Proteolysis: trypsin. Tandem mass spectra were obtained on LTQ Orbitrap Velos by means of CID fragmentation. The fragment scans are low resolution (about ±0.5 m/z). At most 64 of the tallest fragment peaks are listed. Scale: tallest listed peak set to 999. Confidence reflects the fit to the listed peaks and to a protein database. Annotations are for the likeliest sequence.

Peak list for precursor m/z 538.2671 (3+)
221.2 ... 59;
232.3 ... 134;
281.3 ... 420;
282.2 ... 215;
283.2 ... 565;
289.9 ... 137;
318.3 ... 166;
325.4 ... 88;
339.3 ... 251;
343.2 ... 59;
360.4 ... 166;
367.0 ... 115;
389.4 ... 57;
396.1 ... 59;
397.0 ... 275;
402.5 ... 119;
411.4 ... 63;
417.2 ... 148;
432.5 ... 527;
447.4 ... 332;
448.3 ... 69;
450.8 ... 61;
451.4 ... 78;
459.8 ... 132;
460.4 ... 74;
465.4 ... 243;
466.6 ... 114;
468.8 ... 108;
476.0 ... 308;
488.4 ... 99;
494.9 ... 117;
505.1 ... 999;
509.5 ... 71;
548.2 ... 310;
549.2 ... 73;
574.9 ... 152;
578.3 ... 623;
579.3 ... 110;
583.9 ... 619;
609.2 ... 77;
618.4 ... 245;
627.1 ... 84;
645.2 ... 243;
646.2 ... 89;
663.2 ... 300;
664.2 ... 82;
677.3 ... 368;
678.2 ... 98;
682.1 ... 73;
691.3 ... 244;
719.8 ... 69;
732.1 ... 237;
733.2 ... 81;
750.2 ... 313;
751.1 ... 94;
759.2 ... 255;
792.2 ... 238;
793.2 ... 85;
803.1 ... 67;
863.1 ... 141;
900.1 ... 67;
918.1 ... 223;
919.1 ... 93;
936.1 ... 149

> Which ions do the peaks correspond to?
360.4,y3 +QGR
447.4,y4 +S
548.2,y5 +T
663.2,y6 +D
750.2,y7 +S
411.4,y8++ +A
468.8,y9++ +D
465.4,b1 +(itraq8)-C(cam)
578.3,b2 +L
677.3,b3 +V
792.2,b4 +D
476.0,b6++ +AS
583.9,b8++ +DT
691.3,b10++ +SQ
719.8,b11++ +G
343.2,y3-NH3
618.4,b9-H2O++
574.9,y11++ or b8-H2O++
448.3,y4 isotope
549.2,y5 isotope
579.3,b2 isotope
664.2,y6 isotope
678.2,b3 isotope
751.1,y7 isotope
793.2,b4 isotope

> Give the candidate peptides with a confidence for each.
(itraq8)-C(cam)LVDASDTSQGR
Estimated confidence: confident, 99%
Not ruled out: nothing close